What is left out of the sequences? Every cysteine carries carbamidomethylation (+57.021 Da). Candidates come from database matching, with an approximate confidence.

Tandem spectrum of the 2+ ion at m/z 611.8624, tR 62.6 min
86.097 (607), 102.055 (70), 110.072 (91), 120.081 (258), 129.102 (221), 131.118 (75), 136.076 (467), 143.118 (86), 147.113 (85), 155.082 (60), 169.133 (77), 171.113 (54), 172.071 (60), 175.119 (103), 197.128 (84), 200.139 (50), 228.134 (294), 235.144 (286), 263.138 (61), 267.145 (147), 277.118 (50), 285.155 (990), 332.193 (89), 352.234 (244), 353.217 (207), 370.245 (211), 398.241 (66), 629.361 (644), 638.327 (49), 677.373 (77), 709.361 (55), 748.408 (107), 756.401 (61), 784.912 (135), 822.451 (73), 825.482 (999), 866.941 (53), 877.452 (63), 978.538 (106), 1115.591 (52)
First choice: LNGIPVPSIGAGK, probability 99%
Modified residues: none
Calculated mass: 1221.7081 Da
Intensity explained: 63%
Measured neutral mass: 1221.710 Da
Explained peaks:
mz,ion
825.482,y9
285.155,b3
629.361,y7
86.097,L/I immonium
228.134,b2
129.102,y1-H2O
370.245,a4
267.145,b3-H2O
332.193,y4
143.118,GI-CO internal
147.113,y1
197.128,PV internal
169.133,PV-CO internal
398.241,b4
172.071,NG internal
171.113,GI internal
200.139,a2

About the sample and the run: Sample organism: Nasonia vitripennis. Proteolysis: trypsin. Instrument | Q Exactive HF.